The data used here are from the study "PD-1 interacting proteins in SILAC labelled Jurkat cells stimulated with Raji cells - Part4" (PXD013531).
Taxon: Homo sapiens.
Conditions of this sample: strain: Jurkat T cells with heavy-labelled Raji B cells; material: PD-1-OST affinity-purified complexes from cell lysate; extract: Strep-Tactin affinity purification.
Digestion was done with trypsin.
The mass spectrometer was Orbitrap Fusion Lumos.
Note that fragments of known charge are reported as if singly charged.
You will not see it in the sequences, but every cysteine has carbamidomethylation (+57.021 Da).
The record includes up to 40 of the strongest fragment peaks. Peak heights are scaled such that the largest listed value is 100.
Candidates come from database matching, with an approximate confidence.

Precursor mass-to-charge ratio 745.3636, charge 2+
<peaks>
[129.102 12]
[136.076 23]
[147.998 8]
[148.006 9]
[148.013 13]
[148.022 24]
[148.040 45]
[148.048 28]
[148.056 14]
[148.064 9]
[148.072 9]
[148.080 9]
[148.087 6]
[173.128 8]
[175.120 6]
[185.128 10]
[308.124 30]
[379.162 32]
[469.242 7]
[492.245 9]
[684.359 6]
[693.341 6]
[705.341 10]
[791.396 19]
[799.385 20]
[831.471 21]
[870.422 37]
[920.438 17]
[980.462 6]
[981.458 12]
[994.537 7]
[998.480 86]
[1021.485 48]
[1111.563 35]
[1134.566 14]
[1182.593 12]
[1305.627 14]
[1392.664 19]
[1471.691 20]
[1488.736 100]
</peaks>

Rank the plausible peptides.
SGYAIQADEEQLR(+10) [confident, 99%]

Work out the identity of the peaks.
185.13 (y1); 684.36 (y5); 799.39 (y6); 870.42 (y7); 998.48 (y8); 1111.56 (y9); 1182.59 (y10); 308.12 (b3); 379.16 (b4); 492.25 (b5); 980.46 (y8-H2O); 981.46 (y8-NH3); 136.08 (Y immonium)

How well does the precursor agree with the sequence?
Using the theoretical m/z of 745.3615, one obtains an error of +2.8 ppm.

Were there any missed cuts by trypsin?
Zero missed sites.

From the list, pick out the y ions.
y1, y5, y6, y7, y8, y9 and y10.